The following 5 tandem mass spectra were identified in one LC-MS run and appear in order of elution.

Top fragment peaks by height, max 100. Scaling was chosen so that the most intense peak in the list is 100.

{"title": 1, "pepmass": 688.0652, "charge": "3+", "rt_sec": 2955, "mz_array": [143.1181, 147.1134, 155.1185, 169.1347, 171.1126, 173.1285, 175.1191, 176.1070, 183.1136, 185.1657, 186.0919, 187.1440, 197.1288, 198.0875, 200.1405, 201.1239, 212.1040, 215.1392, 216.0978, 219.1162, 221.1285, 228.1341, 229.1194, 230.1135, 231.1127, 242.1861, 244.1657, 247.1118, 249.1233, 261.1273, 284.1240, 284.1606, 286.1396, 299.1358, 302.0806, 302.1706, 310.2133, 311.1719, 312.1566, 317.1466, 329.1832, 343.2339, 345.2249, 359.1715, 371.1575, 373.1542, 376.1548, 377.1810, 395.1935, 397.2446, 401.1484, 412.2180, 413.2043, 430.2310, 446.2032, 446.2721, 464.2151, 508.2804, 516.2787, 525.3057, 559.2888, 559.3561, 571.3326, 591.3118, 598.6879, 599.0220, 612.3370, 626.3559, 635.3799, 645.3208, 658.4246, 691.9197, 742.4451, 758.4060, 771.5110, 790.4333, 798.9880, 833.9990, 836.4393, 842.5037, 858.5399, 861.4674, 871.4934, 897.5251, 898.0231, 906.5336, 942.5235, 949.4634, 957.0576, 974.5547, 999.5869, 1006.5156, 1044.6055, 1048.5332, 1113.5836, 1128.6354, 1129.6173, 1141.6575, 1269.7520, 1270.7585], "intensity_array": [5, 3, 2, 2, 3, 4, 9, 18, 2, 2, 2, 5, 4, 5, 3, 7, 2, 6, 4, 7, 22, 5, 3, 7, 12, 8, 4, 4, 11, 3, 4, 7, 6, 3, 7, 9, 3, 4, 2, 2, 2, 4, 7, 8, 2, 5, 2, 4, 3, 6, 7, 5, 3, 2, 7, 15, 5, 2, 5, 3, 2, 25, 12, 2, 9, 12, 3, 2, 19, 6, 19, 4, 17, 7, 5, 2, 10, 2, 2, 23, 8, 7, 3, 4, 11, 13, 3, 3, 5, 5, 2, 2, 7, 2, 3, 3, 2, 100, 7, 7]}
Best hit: FTQSITLKPGESLVLTGLR with an M+2 precursor (confidence 99%)
Fragment matches:
143.1181,internal-GL-28
171.1126,internal-GL
173.1285,internal-SI-28
175.1191,y1
183.1136,internal-SI-18
187.1440,internal-IT-28
197.1288,internal-IT-18
198.0875,internal-QS-18
201.1239,internal-SI
212.1040,internal-TQ-18
215.1392,internal-IT
216.0978,internal-QS
221.1285,a2
230.1135,internal-TQ
231.1127,b2-18
242.1861,internal-LK
249.1233,b2
284.1240,internal-PGE
284.1606,internal-SIT-18
299.1358,internal-TQS-18
302.1706,internal-SIT
311.1719,internal-QSI-18
317.1466,internal-TQS
329.1832,internal-QSI
343.2339,internal-TLK
345.2249,y3
359.1715,b3-18
371.1575,internal-PGES
377.1810,b3
412.2180,internal-KPGE
430.2310,internal-TQSI
446.2032,b4-18
446.2721,y4
464.2151,b4
559.2888,b5-18
559.3561,y5
571.3326,y11^2
635.3799,y12^2
658.4246,y6
691.9197,y13^2
742.4451,y14^2
771.5110,y7
798.9880,y15^2
842.5037,y16^2
858.5399,y8
897.5251,y17-18^2
898.0231,y17-17^2
906.5336,y17^2
957.0576,y18^2
1044.6055,y10
1141.6575,y11
1269.7520,y12
1270.7585,y12 isotope

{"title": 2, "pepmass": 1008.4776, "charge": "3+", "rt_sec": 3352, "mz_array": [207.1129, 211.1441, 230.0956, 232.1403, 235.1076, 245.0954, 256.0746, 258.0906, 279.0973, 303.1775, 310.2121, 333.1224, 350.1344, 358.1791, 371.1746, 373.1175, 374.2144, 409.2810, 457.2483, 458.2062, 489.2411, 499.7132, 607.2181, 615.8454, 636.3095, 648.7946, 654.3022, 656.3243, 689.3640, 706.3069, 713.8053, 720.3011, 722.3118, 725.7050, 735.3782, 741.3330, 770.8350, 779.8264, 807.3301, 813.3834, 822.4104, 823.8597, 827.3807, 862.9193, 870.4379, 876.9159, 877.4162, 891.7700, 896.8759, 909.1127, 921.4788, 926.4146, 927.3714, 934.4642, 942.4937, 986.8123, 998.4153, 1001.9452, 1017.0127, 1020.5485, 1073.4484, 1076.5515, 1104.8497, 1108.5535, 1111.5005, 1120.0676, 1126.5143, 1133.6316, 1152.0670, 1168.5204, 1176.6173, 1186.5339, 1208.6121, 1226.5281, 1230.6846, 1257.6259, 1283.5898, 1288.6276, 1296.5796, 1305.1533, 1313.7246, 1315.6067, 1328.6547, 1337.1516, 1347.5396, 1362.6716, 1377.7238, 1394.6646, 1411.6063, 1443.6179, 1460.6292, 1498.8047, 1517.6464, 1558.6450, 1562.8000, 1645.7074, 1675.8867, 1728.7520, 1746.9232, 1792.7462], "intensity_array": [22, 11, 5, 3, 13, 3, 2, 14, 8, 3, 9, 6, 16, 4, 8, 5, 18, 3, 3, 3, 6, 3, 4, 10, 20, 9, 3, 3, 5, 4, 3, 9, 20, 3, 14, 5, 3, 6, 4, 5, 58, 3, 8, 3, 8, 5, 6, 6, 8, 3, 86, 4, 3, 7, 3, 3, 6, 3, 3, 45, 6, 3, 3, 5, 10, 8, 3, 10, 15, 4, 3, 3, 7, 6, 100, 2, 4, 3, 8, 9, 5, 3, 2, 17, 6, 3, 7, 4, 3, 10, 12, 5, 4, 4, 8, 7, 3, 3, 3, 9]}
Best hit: AYDPC(+57.02)LSC(+57.02)ATHALGQM(+15.99)PLVVSVFDAAGR with an M+1 precursor (confidence 99%)
Fragment matches:
207.1129,a2
211.1441,internal-PL
230.0956,internal-PC(+57.02)-28
232.1403,y2
235.1076,b2
245.0954,internal-M(+15.99)P
258.0906,internal-PC(+57.02)
279.0973,internal-YD
303.1775,y3
310.2121,internal-PLV
333.1224,internal-C(+57.02)AT
350.1344,b3
358.1791,internal-M(+15.99)PL
371.1746,internal-PC(+57.02)L
373.1175,internal-DPC(+57.02)
374.2144,y4
409.2810,internal-PLVV
457.2483,internal-M(+15.99)PLV
458.2062,internal-PC(+57.02)LS
489.2411,y5
607.2181,b5
615.8454,y12^2
636.3095,y6
689.3640,y13^2
720.3011,b6
735.3782,y7
807.3301,b7
822.4104,y8
891.7700,y25^3
896.8759,b16^2
921.4788,y9
942.4937,y18^2
986.8123,precursor-64^3
1001.9452,b18^2
1020.5485,y10
1076.5515,y21-64^2
1108.5535,y21^2
1120.0676,y22-64^2
1133.6316,y11
1152.0670,y22^2
1176.6173,y23-64^2
1208.6121,y23^2
1230.6846,y12
1288.6276,y24^2
1305.1533,y25-64^2
1313.7246,y13-64
1337.1516,y25^2
1347.5396,b12
1362.6716,y26-64^2
1377.7238,y13
1394.6646,y26^2
1460.6292,b13
1498.8047,y15-64
1517.6464,b14
1562.8000,y15
1645.7074,b15
1675.8867,y16
1728.7520,b16-64
1746.9232,y17
1792.7462,b16

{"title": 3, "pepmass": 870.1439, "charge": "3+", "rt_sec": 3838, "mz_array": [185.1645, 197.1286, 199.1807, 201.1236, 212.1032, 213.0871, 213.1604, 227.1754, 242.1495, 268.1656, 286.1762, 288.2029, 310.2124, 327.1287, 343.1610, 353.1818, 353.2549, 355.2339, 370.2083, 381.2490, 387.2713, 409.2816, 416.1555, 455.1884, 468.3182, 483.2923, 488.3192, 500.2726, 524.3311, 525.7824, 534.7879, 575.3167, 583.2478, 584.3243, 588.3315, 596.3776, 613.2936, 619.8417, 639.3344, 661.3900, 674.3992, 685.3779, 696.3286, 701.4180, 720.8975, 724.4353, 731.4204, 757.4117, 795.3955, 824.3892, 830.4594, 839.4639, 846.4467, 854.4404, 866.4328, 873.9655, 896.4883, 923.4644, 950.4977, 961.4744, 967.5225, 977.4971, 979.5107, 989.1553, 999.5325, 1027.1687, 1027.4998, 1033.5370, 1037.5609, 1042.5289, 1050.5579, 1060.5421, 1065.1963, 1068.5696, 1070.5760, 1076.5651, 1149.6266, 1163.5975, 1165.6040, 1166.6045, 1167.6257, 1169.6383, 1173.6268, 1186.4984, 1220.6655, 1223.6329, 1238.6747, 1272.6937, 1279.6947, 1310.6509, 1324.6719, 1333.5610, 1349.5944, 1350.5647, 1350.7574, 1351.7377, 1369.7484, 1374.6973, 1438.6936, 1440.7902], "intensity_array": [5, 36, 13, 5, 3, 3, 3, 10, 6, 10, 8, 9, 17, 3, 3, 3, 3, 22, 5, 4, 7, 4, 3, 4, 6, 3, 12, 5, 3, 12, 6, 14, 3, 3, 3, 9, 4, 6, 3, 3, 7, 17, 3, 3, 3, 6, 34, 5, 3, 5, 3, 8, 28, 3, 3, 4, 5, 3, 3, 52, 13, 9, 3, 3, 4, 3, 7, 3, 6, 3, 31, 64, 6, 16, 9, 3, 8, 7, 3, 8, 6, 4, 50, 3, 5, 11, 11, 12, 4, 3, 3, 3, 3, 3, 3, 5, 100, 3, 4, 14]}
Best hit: IIQLQQDGATVAPVIVDDGWTVLR with an M+1 precursor (confidence 99%)
Fragment matches:
185.1645,internal-VI-28
197.1286,internal-PV
199.1807,a2
201.1236,internal-TV
213.1604,internal-VI
227.1754,b2
242.1495,internal-IQ
268.1656,internal-VAP
288.2029,y2
310.2124,internal-PVI
355.2339,b3
370.2083,internal-QLQ
381.2490,internal-APVI
387.2713,y3
409.2816,internal-PVIV
468.3182,b4
483.2923,internal-IQLQ
488.3192,y4
596.3776,b5
639.3344,internal-PVIVDD
674.3992,y5
685.3779,y12^2
720.8975,y13^2
724.4353,b6
731.4204,y6
839.4639,b7
846.4467,y7
896.4883,b8
950.4977,b9-17
961.4744,y8
967.5225,b9
1042.5289,y9-18
1050.5579,b10-18
1060.5421,y9
1068.5696,b10
1149.6266,b11-18
1173.6268,y10
1220.6655,b12-18
1238.6747,b12
1272.6937,y11
1351.7377,y12-18
1369.7484,y12
1440.7902,y13

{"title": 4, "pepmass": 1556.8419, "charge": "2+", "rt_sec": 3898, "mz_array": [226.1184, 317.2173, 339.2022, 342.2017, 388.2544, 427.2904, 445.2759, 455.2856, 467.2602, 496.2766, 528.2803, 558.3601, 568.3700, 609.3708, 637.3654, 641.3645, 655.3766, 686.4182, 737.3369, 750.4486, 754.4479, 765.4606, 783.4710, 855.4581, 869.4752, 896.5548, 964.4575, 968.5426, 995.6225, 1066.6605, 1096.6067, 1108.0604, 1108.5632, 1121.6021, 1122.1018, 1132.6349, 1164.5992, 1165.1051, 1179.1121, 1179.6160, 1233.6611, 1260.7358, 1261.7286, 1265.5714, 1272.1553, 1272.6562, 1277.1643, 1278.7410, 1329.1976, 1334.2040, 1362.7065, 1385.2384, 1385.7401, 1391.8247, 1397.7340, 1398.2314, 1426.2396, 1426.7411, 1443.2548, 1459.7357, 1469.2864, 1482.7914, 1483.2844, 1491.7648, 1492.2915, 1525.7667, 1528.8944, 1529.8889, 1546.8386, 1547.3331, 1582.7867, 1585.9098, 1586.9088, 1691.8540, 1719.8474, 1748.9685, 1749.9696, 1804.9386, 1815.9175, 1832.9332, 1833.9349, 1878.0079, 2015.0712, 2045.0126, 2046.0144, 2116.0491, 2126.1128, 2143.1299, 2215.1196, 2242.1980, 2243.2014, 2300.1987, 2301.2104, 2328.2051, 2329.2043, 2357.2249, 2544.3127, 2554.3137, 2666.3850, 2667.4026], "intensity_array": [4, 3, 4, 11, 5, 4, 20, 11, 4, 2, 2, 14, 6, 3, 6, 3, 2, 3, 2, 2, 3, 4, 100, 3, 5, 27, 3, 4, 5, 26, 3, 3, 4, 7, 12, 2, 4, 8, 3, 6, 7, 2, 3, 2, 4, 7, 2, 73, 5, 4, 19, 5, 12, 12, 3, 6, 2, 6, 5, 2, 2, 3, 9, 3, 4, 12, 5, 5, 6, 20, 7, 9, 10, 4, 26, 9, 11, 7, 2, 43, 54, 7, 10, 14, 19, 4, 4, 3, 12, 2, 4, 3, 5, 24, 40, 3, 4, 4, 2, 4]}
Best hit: LIDILWDVQHEYGHIPDAVLPQLGAGLK with an M+2 precursor (confidence 99%)
Fragment matches:
226.1184,internal-PQ
317.2173,y3
339.2022,internal-LPQ
342.2017,b3
388.2544,y4
427.2904,a4
445.2759,y5
455.2856,b4
467.2602,internal-PQLGA
496.2766,internal-PDAVL
528.2803,internal-DILW
558.3601,y6
568.3700,b5
686.4182,y7
754.4479,b6
783.4710,y8
869.4752,b7
896.5548,y9
968.5426,b8
995.6225,y10
1066.6605,y11
1096.6067,b9
1108.0604,b19^2
1108.5632,b19^2 isotope
1121.6021,y21^2
1122.1018,y21^2 isotope
1164.5992,b20^2
1165.1051,b20^2 isotope
1179.1121,y22^2
1179.6160,y22^2 isotope
1233.6611,b10
1260.7358,y13-18
1261.7286,y13-18 isotope
1272.1553,y23^2
1272.6562,y23^2 isotope
1277.1643,b22^2
1278.7410,y13
1362.7065,b11
1385.2384,y25^2
1385.7401,y25^2 isotope
1391.8247,y14
1397.7340,b25^2
1398.2314,b25^2 isotope
1426.2396,b26^2
1426.7411,b26^2 isotope
1482.7914,b27^2
1483.2844,b27^2 isotope
1525.7667,b12
1528.8944,y15
1529.8889,y15 isotope
1546.8386,precursor-18^2
1547.3331,precursor-17^2
1582.7867,b13
1585.9098,y16
1586.9088,y16 isotope
1691.8540,a14
1719.8474,b14
1748.9685,y17
1749.9696,y17 isotope
1804.9386,a15
1815.9175,b15-17
1832.9332,b15
1833.9349,b15 isotope
1878.0079,y18
2015.0712,y19
2045.0126,b17
2046.0144,b17 isotope
2116.0491,b18
2126.1128,y20-17
2143.1299,y20
2215.1196,b19
2242.1980,y21
2243.2014,y21 isotope
2300.1987,a20
2301.2104,a20 isotope
2328.2051,b20
2329.2043,b20 isotope
2357.2249,y22
2666.3850,b23
2667.4026,b23 isotope

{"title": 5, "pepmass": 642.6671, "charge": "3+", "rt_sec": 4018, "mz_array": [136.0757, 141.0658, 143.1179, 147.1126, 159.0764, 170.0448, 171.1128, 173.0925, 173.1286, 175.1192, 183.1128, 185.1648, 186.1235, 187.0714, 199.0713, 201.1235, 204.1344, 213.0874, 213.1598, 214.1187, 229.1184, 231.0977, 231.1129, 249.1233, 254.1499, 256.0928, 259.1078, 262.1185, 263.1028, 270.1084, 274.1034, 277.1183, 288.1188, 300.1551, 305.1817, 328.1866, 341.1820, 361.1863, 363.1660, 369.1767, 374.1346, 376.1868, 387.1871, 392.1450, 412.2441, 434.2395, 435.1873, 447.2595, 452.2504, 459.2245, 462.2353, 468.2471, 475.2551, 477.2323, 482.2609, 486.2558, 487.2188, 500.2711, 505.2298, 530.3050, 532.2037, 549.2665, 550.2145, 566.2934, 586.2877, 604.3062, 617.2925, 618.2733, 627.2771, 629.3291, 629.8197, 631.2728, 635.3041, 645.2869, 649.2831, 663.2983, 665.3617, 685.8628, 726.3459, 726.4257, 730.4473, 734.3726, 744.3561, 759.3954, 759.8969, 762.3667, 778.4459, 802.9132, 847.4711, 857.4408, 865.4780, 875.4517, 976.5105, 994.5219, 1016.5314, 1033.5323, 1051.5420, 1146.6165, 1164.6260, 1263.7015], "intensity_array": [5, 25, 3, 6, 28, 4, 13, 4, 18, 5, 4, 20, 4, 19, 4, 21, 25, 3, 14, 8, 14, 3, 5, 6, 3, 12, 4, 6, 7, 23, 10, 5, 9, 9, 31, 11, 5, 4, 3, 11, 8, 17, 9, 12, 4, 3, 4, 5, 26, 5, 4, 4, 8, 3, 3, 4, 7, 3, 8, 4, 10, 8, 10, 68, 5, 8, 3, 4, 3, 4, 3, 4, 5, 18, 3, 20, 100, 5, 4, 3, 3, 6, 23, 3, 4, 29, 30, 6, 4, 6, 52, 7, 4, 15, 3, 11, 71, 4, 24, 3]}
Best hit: GTEFDLVIGESLVNFTGK (confidence 99%)
Fragment matches:
141.0658,b2-18
143.1179,internal-IG-28
147.1126,y1
159.0764,b2
171.1128,internal-IG
173.1286,internal-SL-28
183.1128,internal-SL-18
185.1648,internal-LV-28
186.1235,y2-18
187.0714,internal-GE
201.1235,internal-SL
204.1344,y2
213.0874,internal-TE-18
213.1598,internal-LV
214.1187,internal-VN
229.1184,internal-DL
231.0977,internal-TE
231.1129,internal-FT-18
249.1233,internal-FT
256.0928,internal-GES-18
259.1078,internal-EF-18
262.1185,internal-NF
263.1028,internal-FD
270.1084,b3-18
274.1034,internal-GES
277.1183,internal-EF
288.1188,b3
300.1551,internal-IGE
305.1817,y3
328.1866,internal-DLV
361.1863,internal-VNF
363.1660,internal-NFT
374.1346,internal-EFD-18
376.1868,internal-FDL
387.1871,internal-IGES
392.1450,internal-EFD
434.2395,y4-18
435.1873,b4
452.2504,y4
462.2353,internal-VNFT
475.2551,internal-FDLV
505.2298,internal-EFDL
532.2037,b5-18
549.2665,y5-17
550.2145,b5
566.2934,y5
635.3041,a6
645.2869,b6-18
663.2983,b6
665.3617,y6
734.3726,a7
744.3561,b7-18
762.3667,b7
778.4459,y7
847.4711,y8-18
857.4408,b8-18
865.4780,y8
875.4517,b8
976.5105,y9-18
994.5219,y9
1033.5323,y10-18
1051.5420,y10
1146.6165,y11-18
1164.6260,y11
1263.7015,y12

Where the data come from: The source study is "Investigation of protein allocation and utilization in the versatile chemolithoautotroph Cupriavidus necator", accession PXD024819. The sample was obtained from Cupriavidus necator H16. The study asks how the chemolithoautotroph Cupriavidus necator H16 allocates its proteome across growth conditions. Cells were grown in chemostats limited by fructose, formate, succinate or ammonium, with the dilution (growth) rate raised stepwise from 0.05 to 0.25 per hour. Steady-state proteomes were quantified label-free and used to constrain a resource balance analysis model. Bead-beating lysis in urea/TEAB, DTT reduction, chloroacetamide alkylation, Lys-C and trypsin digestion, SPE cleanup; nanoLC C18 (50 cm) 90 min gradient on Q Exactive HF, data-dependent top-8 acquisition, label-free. The sample: strain: H16 (DSM 428); genome: GCA_000009285.2; material: whole cells; setting: chemostat steady state; medium: minimal medium, ammonium limitation (fructose carbon source); dilution rate: 0.20 per hour. Protease for the digest: trypsin. Recorded with HCD fragmentation (instrument: Q Exactive HF).